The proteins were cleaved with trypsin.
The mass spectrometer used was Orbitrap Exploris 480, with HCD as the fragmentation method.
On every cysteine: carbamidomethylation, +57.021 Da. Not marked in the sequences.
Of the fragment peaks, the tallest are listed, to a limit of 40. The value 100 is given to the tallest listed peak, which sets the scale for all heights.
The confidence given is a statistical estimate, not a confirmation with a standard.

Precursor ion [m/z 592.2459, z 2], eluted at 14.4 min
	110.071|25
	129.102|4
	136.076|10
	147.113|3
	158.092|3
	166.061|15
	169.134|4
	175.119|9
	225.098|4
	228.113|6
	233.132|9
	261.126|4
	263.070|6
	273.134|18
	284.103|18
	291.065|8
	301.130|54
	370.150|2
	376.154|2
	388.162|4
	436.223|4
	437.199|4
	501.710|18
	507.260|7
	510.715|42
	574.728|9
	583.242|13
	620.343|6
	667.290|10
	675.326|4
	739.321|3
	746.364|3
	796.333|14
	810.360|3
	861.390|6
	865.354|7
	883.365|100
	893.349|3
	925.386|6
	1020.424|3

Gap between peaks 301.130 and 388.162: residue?
It works out to 87.032, which fits serine (S) (residue mass 87.032).

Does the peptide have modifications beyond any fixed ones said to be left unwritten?
No, none.

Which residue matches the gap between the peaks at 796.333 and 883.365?
Observed difference: 87.032. Matching residue: serine (S). Residue mass: 87.032.

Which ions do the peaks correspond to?
| m/z | ion |
|---|---|
| 175.119 | y1 +R |
| 437.199 | y3 +MM |
| 667.290 | y5 +TE |
| 796.333 | y6 +E |
| 883.365 | y7 +S |
| 1020.424 | y8 +H |
| 510.715 | y8(2+) |
| 301.130 | b2 +YH |
| 388.162 | b3 +S |
| 158.092 | y1-NH3 |
| 865.354 | y7-H2O |
| 501.710 | y8-H2O(2+) |
| 370.150 | b3-H2O |
| 273.134 | a2 |
| 583.242 | prec-H2O(2+) |
| 225.098 | int HS |
| 110.071 | immonium H |
| 136.076 | immonium Y |

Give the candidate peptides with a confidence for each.
YHSETEMMR
Est. probability: 99%

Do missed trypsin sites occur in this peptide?
Missed cleavages: none.

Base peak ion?
m/z 883.365 = y7; the last 7 residues (SETEMMR), charge 1+.

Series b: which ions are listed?
b2 and b3.